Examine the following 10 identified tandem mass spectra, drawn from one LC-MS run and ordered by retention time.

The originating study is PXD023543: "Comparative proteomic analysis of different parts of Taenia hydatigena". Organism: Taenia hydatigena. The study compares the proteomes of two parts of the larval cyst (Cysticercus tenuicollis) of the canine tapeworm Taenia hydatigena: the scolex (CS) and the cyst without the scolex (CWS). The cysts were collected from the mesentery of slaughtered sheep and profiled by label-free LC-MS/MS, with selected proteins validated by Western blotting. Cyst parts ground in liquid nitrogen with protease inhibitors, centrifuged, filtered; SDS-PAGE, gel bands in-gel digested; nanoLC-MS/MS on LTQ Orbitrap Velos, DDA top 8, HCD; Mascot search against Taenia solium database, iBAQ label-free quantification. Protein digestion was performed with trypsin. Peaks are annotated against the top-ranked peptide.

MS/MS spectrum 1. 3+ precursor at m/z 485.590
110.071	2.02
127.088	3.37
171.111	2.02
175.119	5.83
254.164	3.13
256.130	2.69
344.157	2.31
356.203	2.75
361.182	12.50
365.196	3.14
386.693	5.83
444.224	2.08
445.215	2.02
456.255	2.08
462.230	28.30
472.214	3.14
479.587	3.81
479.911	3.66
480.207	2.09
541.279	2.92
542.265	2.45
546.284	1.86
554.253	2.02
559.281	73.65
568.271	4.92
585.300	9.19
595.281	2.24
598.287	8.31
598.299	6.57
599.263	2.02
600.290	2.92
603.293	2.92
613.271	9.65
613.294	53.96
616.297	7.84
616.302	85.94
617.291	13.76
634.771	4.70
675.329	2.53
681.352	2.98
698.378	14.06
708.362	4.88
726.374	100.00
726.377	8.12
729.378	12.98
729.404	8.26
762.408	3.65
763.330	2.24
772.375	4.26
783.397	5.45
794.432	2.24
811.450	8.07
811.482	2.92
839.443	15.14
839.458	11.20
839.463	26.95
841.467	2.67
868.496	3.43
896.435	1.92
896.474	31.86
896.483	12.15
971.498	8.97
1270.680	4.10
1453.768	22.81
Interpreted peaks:
| m/z | ion |
|---|---|
| 175.119 | y1 +R |
| 361.182 | y3 +AD |
| 462.230 | y4 +T |
| 559.281 | y5 +P |
| 616.302 | y6 +G |
| 729.378 | y7 +L |
| 365.196 | y7++ |
| 971.498 | y9 +EL |
| 254.164 | b2 +RP |
| 613.294 | b5 +TEE |
| 726.377 | b6 +L |
| 839.463 | b7 +L |
| 896.483 | b8 +G |
| 344.157 | y3-NH3 |
| 444.224 | y4-H2O |
| 541.279 | y5-H2O |
| 542.265 | y5-NH3 |
| 598.299 | y6-H2O |
| 595.281 | b5-H2O |
| 708.362 | b6-H2O |
| 585.300 | a5 |
| 698.378 | a6 |
| 479.587 | precursor-H2O+++ |
| 479.911 | precursor-NH3+++ |
| 171.111 | int(LG) |
| 256.130 | int(GPT) |
Candidate peptides:
1. RPTEELLGPTADR - very strong

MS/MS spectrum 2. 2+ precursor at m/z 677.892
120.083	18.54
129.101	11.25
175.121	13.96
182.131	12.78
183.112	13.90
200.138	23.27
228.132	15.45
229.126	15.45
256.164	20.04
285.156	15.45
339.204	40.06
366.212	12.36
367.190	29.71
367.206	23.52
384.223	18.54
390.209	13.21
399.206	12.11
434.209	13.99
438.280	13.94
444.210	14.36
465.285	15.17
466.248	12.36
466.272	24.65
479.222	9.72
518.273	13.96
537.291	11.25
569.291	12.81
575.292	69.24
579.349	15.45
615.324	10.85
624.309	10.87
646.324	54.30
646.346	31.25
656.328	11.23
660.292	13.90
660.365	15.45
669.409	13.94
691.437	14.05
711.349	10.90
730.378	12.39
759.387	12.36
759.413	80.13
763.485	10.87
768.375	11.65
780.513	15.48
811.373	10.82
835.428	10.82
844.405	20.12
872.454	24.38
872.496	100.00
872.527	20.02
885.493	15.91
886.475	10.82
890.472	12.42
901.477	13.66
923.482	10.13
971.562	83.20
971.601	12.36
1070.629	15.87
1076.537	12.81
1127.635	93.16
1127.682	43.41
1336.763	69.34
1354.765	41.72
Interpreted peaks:
| m/z | ion |
|---|---|
| 175.121 | y1 +R |
| 518.273 | y5 |
| 575.292 | y6 +G |
| 646.324 | y7 +A |
| 759.413 | y8 +L |
| 872.496 | y9 +L |
| 971.562 | y10 +V |
| 1070.629 | y11 +V |
| 1127.635 | y12 +G |
| 228.132 | b2 +QV |
| 285.156 | b3 +G |
| 384.223 | b4 +V |
| 780.513 | b8 |
| 366.212 | b4-H2O |
| 465.285 | b5-H2O |
| 466.272 | b5-NH3 |
| 579.349 | b6-NH3 |
| 691.437 | b7-H2O |
| 763.485 | b8-NH3 |
| 200.138 | a2 |
| 256.164 | int(VGV) |
Candidate peptides:
1. QVGVVLLAGGQGTR - very strong

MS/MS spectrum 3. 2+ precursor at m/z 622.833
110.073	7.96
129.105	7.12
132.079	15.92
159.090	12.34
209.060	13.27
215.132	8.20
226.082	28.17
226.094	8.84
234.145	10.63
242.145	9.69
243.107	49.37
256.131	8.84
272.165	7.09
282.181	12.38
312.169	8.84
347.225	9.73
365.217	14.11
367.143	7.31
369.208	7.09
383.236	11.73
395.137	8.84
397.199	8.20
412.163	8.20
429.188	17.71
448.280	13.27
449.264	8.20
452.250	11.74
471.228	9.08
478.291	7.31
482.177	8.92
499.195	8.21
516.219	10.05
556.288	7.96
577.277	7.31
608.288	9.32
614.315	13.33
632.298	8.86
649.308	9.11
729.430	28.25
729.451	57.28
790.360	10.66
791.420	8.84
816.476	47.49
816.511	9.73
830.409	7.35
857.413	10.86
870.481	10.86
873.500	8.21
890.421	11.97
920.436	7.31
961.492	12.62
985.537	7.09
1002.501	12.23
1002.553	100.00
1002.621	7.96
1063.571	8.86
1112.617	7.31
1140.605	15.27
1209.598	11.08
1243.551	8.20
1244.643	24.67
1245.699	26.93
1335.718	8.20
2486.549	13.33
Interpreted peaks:
| m/z | ion |
|---|---|
| 234.145 | y2 +SK |
| 347.225 | y3 +I |
| 448.280 | y4 +T |
| 729.451 | y7 +PAL |
| 816.476 | y8 +S |
| 1002.553 | y9 +W |
| 243.107 | b2 +NQ |
| 429.188 | b3 +W |
| 516.219 | b4 +S |
| 985.537 | y9-NH3 |
| 1112.617 | y10-H2O |
| 226.082 | b2-NH3 |
| 412.163 | b3-NH3 |
| 499.195 | b4-NH3 |
| 614.315 | precursor-NH3++ |
| 256.131 | int(SPA) |
| 282.181 | int(PAL) |
| 159.090 | W immonium |
Candidate peptides:
1. NQWSPALTISK - very strong

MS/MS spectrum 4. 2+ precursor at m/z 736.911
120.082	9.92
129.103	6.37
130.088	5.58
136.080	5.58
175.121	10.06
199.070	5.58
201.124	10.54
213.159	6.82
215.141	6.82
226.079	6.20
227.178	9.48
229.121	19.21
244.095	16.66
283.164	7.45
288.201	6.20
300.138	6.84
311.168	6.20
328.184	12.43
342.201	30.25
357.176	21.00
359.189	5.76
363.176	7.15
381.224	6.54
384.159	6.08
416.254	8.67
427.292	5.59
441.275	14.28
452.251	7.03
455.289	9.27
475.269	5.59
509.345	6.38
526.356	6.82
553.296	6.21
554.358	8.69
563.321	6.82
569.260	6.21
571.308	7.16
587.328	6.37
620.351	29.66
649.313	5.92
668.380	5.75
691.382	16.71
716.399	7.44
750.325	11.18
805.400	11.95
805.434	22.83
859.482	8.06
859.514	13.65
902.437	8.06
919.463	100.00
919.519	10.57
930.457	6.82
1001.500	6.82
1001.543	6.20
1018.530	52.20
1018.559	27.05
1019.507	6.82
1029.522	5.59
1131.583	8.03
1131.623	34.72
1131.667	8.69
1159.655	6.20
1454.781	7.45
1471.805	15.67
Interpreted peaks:
| m/z | ion |
|---|---|
| 175.121 | y1 +R |
| 288.201 | y2 +L |
| 416.254 | y3 +Q |
| 563.321 | y4 +F |
| 620.351 | y5 +G |
| 691.382 | y6 +A |
| 805.434 | y7 +N |
| 919.463 | y8 +N |
| 1018.530 | y9 +V |
| 1131.623 | y10 +L |
| 229.121 | b2 +LD |
| 342.201 | b3 +I |
| 455.289 | b4 +L |
| 554.358 | b5 +V |
| 902.437 | y8-NH3 |
| 1001.500 | y9-NH3 |
| 201.124 | a2 |
| 427.292 | a4 |
| 526.356 | a5 |
| 213.159 | int(LV) |
| 120.082 | F immonium |
Candidate peptides:
1. LDILVNNAGFQLR - very strong

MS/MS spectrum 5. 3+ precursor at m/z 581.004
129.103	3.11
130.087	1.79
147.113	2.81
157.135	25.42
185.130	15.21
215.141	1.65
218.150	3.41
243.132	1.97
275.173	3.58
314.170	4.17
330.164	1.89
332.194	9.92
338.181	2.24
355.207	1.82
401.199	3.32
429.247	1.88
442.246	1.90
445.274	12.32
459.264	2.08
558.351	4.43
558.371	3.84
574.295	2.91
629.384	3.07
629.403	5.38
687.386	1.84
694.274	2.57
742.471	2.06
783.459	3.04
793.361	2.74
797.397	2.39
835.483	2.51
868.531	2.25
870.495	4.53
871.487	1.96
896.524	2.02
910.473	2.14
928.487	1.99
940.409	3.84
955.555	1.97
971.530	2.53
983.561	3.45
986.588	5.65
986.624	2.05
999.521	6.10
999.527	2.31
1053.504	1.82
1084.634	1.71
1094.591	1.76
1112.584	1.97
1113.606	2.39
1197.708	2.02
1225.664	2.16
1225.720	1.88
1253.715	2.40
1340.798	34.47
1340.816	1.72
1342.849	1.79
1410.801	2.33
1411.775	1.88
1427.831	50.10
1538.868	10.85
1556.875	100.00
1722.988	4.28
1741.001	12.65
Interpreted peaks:
| m/z | ion |
|---|---|
| 147.113 | y1 +K |
| 218.150 | y2 +A |
| 275.173 | y3 +G |
| 332.194 | y4 +G |
| 445.274 | y5 +L |
| 558.371 | y6 +I |
| 629.403 | y7 +A |
| 742.471 | y8 +L |
| 986.588 | y10 +PF |
| 1340.798 | y13 +PTR |
| 1427.831 | y14 +S |
| 1556.875 | y15 +E |
| 835.483 | y16++ +L |
| 185.130 | b2 +AL |
| 314.170 | b3 +E |
| 401.199 | b4 +S |
| 999.527 | b9 |
| 129.103 | y1-H2O |
| 130.087 | y1-NH3 |
| 1225.720 | y12-H2O |
| 1410.801 | y14-NH3 |
| 1538.868 | y15-H2O |
| 1094.591 | b10-H2O |
| 157.135 | a2 |
| 971.530 | a9 |
| 1741.001 | precursor |
| 215.141 | int(LE-CO) |
| 243.132 | int(LE) |
| 330.164 | int(LES) |
| 355.207 | int(PTR) |
| 429.247 | int(PFLA) |
Candidate peptides:
1. ALESPTRPFLAILGGAK - very strong

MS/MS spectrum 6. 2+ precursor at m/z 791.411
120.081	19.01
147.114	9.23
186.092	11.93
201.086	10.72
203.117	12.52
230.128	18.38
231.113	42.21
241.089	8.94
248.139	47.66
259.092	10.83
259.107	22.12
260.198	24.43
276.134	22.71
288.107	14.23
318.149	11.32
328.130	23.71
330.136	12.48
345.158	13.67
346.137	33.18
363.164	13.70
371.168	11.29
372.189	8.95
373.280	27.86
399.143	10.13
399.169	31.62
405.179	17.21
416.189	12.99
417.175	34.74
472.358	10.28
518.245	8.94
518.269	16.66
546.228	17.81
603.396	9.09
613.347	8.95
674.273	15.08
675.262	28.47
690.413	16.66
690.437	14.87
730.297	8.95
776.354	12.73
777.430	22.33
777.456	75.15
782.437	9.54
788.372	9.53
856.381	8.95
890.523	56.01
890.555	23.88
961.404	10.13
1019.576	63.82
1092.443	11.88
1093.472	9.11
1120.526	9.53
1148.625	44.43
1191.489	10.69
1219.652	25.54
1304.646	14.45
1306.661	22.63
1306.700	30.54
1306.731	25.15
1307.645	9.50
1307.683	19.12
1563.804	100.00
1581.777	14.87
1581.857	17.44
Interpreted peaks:
| m/z | ion |
|---|---|
| 147.114 | y1 +K |
| 260.198 | y2 +L |
| 373.280 | y3 +L |
| 472.358 | y4 +V |
| 603.396 | y5 +M |
| 690.413 | y6 +S |
| 777.456 | y7 +S |
| 890.523 | y8 +I |
| 1019.576 | y9 +E |
| 1148.625 | y10 +E |
| 1219.652 | y11 +A |
| 1306.700 | y12 +S |
| 276.134 | b2 +QF |
| 363.164 | b3 +S |
| 259.107 | b2-NH3 |
| 345.158 | b3-H2O |
| 346.137 | b3-NH3 |
| 416.189 | b4-H2O |
| 417.175 | b4-NH3 |
| 546.228 | b5-NH3 |
| 674.273 | b6-H2O |
| 675.262 | b6-NH3 |
| 1093.472 | b10-NH3 |
| 248.139 | a2 |
| 201.086 | int(AE) |
| 259.092 | int(EE) |
| 318.149 | int(SMV) |
| 405.179 | int(SSMV) |
| 120.081 | F immonium |
Candidate peptides:
1. QFSAEEISSMVLLK - very strong

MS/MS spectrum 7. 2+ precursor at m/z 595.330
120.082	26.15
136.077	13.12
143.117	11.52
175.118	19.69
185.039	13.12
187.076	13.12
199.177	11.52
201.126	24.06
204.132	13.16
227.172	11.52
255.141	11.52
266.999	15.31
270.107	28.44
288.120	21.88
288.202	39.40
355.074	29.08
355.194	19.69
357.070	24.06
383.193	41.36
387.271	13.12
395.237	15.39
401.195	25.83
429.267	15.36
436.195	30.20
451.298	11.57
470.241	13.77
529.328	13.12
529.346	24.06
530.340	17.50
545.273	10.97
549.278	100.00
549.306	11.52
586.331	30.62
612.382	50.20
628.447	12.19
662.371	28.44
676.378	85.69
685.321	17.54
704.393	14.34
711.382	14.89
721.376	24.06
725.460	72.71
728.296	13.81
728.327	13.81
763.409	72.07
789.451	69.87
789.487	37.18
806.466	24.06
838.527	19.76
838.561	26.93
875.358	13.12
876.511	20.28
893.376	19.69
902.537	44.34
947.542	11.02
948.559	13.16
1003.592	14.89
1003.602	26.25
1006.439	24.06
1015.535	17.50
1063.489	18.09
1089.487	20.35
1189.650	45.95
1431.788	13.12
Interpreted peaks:
| m/z | ion |
|---|---|
| 175.118 | y1 +R |
| 288.202 | y2 +L |
| 529.346 | y4 +QL |
| 676.378 | y5 +M(ox) |
| 789.451 | y6 +I |
| 395.237 | y6++ |
| 902.537 | y7 +L |
| 1003.592 | y8 +T |
| 288.120 | b3 +DAT |
| 401.195 | b4 +L |
| 1015.535 | b9 |
| 612.382 | y5-CH4SO |
| 725.460 | y6-CH4SO |
| 270.107 | b3-H2O |
| 383.193 | b4-H2O |
| 586.331 | precursor-H2O++ |
| 1189.650 | precursor |
Candidate peptides:
1. DATLIM(ox)QLLR - very strong

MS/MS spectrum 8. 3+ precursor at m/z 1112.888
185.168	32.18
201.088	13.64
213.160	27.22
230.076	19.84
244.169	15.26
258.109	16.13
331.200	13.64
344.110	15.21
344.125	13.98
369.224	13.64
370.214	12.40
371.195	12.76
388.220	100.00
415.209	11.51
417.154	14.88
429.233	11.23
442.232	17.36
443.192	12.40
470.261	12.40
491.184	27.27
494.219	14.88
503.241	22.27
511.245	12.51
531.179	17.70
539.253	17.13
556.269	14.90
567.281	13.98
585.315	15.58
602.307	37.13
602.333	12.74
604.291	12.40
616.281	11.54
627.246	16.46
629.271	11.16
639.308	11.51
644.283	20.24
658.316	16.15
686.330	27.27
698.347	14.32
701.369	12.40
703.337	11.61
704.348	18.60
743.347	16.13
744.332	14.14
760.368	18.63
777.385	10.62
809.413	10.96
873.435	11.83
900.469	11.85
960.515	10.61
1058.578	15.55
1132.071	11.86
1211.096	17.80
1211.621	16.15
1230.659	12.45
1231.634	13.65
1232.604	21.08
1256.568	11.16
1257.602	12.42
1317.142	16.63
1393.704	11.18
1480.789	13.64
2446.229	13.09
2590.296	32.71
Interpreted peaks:
| m/z | ion |
|---|---|
| 331.200 | y3 +PSK |
| 388.220 | y4 +G |
| 503.241 | y5 +D |
| 602.307 | y6 +V |
| 701.369 | y7 +V |
| 1058.578 | y10 +TQK |
| 1230.659 | y12 +TA |
| 1393.704 | y13 +Y |
| 1480.789 | y14 +S |
| 809.413 | y15++ +H |
| 1232.604 | y23++ |
| 213.160 | b2 +VI |
| 442.232 | b4 +ND |
| 556.269 | b5 +N |
| 703.337 | b6 +F |
| 760.368 | b7 +G |
| 873.435 | b8 +I |
| 370.214 | y4-H2O |
| 371.195 | y4-NH3 |
| 470.261 | y9-H2O++ |
| 900.469 | y17-H2O++ |
| 2446.229 | y23-H2O |
| 539.253 | b5-NH3 |
| 743.347 | b7-NH3 |
| 185.168 | a2 |
| 230.076 | int(ND) |
| 491.184 | int(NDNF) |
Candidate peptides:
1. VINDNFGIVEGLM(ox)TTVHSYTATQKVVDGPSK - strong

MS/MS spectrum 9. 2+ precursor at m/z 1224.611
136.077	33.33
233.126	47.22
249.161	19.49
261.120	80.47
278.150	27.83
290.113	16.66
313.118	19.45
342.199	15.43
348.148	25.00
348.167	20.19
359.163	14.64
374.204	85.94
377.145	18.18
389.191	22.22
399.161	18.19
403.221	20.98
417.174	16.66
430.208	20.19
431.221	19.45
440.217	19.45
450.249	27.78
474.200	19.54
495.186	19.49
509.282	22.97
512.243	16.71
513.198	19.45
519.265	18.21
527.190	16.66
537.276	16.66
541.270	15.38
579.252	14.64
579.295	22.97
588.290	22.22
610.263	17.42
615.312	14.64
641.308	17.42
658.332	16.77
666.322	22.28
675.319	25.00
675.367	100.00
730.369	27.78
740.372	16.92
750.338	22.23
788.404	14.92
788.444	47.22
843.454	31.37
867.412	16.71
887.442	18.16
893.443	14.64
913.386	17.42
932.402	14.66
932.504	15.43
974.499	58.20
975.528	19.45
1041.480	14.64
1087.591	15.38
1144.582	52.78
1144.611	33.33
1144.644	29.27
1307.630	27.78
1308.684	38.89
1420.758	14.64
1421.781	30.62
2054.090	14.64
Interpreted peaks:
| m/z | ion |
|---|---|
| 450.249 | y4 |
| 675.367 | y6 +PQ |
| 788.444 | y7 +L |
| 974.499 | y9 +GE |
| 1087.591 | y10 +L |
| 1144.611 | y11 +G |
| 1420.758 | y13 +LY |
| 2054.090 | y18 |
| 658.332 | y6-NH3 |
| 290.113 | b3-H2O |
| 377.145 | b4-H2O |
| 474.200 | b5-H2O |
| 750.338 | b7-H2O |
| 430.208 | int(PQGF) |
| 440.217 | int(YLY) |
| 537.276 | int(PYLY) |
| 136.077 | Y immonium |
Candidate peptides:
1. YGSSPYLYPLYGLGELPQGFAR - strong

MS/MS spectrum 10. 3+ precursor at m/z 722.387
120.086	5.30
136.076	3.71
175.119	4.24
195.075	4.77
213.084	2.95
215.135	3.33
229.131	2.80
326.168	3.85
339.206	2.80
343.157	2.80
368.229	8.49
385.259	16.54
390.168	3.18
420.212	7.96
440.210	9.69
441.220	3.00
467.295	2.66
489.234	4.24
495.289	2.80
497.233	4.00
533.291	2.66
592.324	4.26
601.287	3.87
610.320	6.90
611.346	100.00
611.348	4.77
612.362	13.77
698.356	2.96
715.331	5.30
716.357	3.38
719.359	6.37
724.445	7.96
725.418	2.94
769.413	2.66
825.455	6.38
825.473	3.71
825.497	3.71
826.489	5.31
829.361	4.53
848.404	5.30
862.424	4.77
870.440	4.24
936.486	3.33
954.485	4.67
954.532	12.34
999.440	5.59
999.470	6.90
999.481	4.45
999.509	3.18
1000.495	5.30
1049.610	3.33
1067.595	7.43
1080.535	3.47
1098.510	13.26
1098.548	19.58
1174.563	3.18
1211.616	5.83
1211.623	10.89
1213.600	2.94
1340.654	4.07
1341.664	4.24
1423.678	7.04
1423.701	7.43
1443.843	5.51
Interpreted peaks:
| m/z | ion |
|---|---|
| 175.119 | y1 +R |
| 385.259 | y3 +PL |
| 611.348 | y5 +PE |
| 724.445 | y6 +L |
| 825.473 | y7 +T |
| 954.532 | y8 +E |
| 1067.595 | y9 +I |
| 495.289 | b6 |
| 610.320 | b7 +D |
| 870.440 | b9 +PY |
| 999.481 | b10 +E |
| 1098.548 | b11 +V |
| 1211.623 | b12 +I |
| 1340.654 | b13 +E |
| 368.229 | y3-NH3 |
| 1049.610 | y9-H2O |
| 769.413 | y13-H2O++ |
| 1080.535 | b11-H2O |
| 1423.701 | b14-H2O |
| 467.295 | a6 |
| 390.168 | int(PYE) |
| 489.234 | int(LDPY) |
| 136.076 | Y immonium |
| 1341.664 | b13 isotope |
Candidate peptides:
1. LGPGGLDPYEVIETLPEPLR - very strong